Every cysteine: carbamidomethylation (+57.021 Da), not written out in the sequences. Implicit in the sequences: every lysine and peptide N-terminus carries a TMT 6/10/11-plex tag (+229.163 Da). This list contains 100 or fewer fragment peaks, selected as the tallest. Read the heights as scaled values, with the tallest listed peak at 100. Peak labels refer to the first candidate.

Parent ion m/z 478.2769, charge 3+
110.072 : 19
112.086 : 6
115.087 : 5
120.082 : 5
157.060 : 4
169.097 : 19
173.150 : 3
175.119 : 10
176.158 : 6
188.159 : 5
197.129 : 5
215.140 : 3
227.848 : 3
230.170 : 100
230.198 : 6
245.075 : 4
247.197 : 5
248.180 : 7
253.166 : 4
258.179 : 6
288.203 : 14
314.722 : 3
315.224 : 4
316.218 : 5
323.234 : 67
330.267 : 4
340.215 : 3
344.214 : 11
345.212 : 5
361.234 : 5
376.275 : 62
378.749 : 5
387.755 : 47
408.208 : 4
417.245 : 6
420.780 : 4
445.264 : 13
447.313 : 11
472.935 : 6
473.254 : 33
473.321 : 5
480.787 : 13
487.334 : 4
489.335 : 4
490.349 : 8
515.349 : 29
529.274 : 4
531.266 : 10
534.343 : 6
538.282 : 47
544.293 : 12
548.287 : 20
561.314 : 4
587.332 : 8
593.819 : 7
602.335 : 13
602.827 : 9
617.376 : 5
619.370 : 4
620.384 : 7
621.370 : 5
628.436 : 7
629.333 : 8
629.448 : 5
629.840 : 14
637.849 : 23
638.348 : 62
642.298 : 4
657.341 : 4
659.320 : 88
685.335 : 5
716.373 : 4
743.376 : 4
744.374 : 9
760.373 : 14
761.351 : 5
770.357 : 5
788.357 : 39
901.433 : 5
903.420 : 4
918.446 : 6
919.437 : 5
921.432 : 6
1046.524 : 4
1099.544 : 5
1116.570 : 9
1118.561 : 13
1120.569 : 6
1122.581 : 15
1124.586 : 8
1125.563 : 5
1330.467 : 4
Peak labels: 112.086 [Imm-R-NH3], 230.170 [intact tag], 258.179 [y2-NH3^2], 314.722 [y3-NH3^2], 316.218 [a1], 323.234 [y3^2], 344.214 [b1], 376.275 [y1], 378.749 [y4-H2O^2], 387.755 [y4^2], 445.264 [y5^2], 473.254 [b2], 480.787 [y6^2], 515.349 [y2-NH3], 529.274 [b7^2], 544.293 [b3], 628.436 [y3-NH3], 642.298 [b4-NH3], 659.320 [b4], 770.357 [b5-H2O], 788.357 [b5], 901.433 [b6]
Hits: {"NEADELRK": "secure"}
Modified residues: only the fixed ones; Formula: C55[13C]8H107N15[15N]2O20; Calculated mass: 1431.8087 Da; Bond coverage: 7 of 7; From protein: Apolipoprotein L1 (APOL1, O14791); Location: 106-113

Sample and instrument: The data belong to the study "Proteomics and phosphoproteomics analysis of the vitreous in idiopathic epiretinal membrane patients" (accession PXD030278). The sample derives from Homo sapiens. Conditions of this sample: material: vitreous humor. Cleavage enzyme: trypsin. Instrument: Orbitrap Exploris 480 (fragmentation by HCD).